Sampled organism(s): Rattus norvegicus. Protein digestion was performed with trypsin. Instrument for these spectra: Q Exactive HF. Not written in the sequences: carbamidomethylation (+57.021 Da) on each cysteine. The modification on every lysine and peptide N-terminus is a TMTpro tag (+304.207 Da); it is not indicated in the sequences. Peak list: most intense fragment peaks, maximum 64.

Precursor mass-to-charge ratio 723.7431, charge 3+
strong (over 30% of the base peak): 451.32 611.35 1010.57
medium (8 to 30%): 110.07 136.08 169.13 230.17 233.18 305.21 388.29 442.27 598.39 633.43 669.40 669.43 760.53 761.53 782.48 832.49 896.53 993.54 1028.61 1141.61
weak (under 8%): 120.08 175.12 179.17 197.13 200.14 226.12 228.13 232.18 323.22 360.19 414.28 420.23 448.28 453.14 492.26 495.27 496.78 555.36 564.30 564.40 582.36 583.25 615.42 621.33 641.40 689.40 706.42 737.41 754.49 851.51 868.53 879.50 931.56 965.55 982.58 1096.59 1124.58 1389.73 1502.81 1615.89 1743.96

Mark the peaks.
ion	m/z
y1	451.32
b6	1010.57
b3	669.40
cleaved tag	305.21
y2	598.39
y4	832.49
b5	896.53
y6	1028.61
b7	1141.61
b4	782.48
b6-17	993.54
y3	669.43
H immonium	110.07
Y immonium	136.08
b1	442.27
int(PV-28)	169.13
b2	555.36
F immonium	120.08
a4	754.49
int(PV)	197.13
b7-17	1124.58
a6	982.58
y5	931.56
a3	641.40
int(PVY)	360.19
int(LN)	228.13
int(LN-28)	200.14
b5-17	879.50
b6-18^2	496.78
a1	414.28
a5	868.53

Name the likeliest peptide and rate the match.
HLNINNMPVYAFK 99%

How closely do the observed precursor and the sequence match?
The calculated m/z equals 723.7427; accordingly, the error equals +0.6 ppm.

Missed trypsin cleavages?
Zero.

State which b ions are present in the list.
b1, b2, b3, b4, b5, b6 and b7.